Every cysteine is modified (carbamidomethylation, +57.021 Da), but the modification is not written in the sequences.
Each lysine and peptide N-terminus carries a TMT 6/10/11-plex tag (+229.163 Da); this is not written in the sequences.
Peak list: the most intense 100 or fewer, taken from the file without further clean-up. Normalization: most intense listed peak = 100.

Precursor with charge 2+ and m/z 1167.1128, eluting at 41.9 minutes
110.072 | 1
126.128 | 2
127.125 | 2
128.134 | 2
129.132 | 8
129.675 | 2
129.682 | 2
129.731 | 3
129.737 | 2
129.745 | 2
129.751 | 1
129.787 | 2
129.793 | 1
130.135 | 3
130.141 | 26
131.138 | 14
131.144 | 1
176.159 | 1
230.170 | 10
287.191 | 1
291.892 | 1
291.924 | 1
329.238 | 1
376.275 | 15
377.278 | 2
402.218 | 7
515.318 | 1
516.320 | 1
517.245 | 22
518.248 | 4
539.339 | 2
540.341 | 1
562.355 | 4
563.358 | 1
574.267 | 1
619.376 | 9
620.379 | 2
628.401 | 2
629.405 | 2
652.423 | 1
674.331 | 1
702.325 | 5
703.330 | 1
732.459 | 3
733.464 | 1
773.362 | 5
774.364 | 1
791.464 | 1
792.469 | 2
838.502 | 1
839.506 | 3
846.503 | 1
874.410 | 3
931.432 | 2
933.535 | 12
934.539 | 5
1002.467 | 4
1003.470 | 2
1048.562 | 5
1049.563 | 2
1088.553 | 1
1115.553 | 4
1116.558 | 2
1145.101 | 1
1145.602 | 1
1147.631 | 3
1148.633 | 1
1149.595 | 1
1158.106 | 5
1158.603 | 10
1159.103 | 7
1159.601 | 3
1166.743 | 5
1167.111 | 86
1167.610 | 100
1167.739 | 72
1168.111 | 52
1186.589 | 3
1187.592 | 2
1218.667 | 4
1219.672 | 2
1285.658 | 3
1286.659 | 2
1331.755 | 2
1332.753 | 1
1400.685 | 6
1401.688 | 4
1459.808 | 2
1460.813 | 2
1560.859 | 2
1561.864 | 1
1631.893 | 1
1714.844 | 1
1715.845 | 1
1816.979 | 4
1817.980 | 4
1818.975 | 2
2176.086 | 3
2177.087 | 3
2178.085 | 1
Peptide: GDDGQATGALAVDSNLGWK (99%)
Molecular formula: C95[13C]8H163N25[15N]2O34; Theoretical neutral mass: 2332.2065 Da; Intensity explained: 80%; Bonds covered: 18 of 18; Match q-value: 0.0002; Measured neutral mass: 2332.211 Da; Stretches of unproven order: none
Peak identities:
m/z 126.128: reporter
m/z 127.125: reporter
m/z 128.134: reporter
m/z 129.132: reporter
m/z 130.135: reporter
m/z 130.141: reporter
m/z 131.138: reporter
m/z 131.144: reporter
m/z 230.170: whole tag
m/z 287.191: b1
m/z 376.275: y1
m/z 377.278: y1 iso1
m/z 402.218: b2
m/z 517.245: b3
m/z 518.248: b3 iso1
m/z 562.355: y2
m/z 563.358: y2 iso1
m/z 574.267: b4
m/z 619.376: y3
m/z 620.379: y3 iso1
m/z 674.331: a5
m/z 702.325: b5
m/z 703.330: b5 iso1
m/z 732.459: y4
m/z 733.464: y4 iso1
m/z 773.362: b6
m/z 774.364: b6 iso1
m/z 846.503: y5
m/z 874.410: b7
m/z 931.432: b8
m/z 933.535: y6
m/z 934.539: y6 iso1
m/z 1002.467: b9
m/z 1003.470: b9 iso1
m/z 1048.562: y7
m/z 1049.563: y7 iso1
m/z 1115.553: b10
m/z 1116.558: b10 iso1
m/z 1147.631: y8
m/z 1148.633: y8 iso1
m/z 1158.106: precursor-H2O++
m/z 1158.603: precursor-NH3++
m/z 1159.103: precursor-NH3++ iso1
m/z 1159.601: precursor-NH3++ iso2
m/z 1167.111: precursor++
m/z 1167.610: precursor++ iso1
m/z 1168.111: precursor++ iso2
m/z 1186.589: b11
m/z 1187.592: b11 iso1
m/z 1218.667: y9
m/z 1219.672: y9 iso1
m/z 1285.658: b12
m/z 1286.659: b12 iso1
m/z 1331.755: y10
m/z 1332.753: y10 iso1
m/z 1400.685: b13
m/z 1401.688: b13 iso1
m/z 1459.808: y12
m/z 1460.813: y12 iso1
m/z 1560.859: y13
m/z 1561.864: y13 iso1
m/z 1631.893: y14
m/z 1714.844: b16
m/z 1715.845: b16 iso1
m/z 1816.979: y16
m/z 1817.980: y16 iso1
m/z 1818.975: y16 iso2

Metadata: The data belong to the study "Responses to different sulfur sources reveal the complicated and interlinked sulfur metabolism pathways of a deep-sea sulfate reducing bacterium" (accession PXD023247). Species: Oceanidesulfovibrio marinus. Conditions of this sample: run type: fraction series; strain: CS1; material: cells. For digestion, trypsin was used. How were the spectra acquired? On Q Exactive Plus, using HCD.